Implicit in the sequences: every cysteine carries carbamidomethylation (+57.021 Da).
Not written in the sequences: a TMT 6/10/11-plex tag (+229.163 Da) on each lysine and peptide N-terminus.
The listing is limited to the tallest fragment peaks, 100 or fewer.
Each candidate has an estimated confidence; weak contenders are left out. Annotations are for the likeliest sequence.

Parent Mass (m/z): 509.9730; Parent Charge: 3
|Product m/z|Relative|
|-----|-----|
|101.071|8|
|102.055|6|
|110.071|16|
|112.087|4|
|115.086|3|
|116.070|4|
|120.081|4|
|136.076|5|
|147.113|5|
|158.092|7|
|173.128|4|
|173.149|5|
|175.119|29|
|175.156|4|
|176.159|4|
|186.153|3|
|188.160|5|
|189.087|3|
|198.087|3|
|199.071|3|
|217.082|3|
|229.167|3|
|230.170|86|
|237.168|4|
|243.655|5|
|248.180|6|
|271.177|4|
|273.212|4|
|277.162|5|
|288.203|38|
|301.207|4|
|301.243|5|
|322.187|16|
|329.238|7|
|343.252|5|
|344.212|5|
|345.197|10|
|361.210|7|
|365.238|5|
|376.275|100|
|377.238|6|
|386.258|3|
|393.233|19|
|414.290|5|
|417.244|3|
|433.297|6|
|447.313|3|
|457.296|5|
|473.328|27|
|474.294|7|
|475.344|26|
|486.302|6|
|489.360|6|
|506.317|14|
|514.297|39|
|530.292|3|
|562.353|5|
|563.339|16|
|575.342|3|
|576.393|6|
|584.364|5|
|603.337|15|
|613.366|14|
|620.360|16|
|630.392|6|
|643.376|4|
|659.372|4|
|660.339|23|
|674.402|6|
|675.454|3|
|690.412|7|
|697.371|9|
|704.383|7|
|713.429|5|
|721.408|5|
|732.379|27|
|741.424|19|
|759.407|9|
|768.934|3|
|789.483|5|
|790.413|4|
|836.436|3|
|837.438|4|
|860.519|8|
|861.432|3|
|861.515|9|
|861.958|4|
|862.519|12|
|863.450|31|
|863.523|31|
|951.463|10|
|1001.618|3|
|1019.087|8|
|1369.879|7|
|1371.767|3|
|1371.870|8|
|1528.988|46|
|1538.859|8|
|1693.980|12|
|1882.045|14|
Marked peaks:
101.07  Q immonium
110.07  H immonium
120.08  F immonium
230.17  tag ion
237.17  y2^2
376.28  y1
377.24  b1
473.33  y2
486.30  a2
514.30  b2
613.37  b3
674.40  y4
713.43  a4
741.42  b4
Putative IDs:
- FHVQLSNPK [99%]
PTMs: only the fixed ones
Matched intensity: 32%
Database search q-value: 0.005
Protein's organism: Homo sapiens
Measured neutral mass: 1526.897 Da
Order not fixed by the main ion series: S6-N7

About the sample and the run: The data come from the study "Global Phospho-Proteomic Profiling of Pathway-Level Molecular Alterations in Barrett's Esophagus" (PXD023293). Taxonomy: Homo sapiens. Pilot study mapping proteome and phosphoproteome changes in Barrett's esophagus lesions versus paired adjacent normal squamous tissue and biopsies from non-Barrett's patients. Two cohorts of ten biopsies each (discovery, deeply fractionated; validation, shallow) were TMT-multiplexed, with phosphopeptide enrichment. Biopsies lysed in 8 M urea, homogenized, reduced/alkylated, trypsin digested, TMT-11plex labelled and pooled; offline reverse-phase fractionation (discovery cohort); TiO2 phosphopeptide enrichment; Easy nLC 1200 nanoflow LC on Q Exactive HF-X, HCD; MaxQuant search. Experimental condition: material: esophageal biopsy; multiplexed: Barrett's esophagus, paired adjacent normal and non-Barrett's control biopsies. Proteolysis: trypsin. Which instrument? Q Exactive HF-X. Note that fragments of known charge are reported as if singly charged.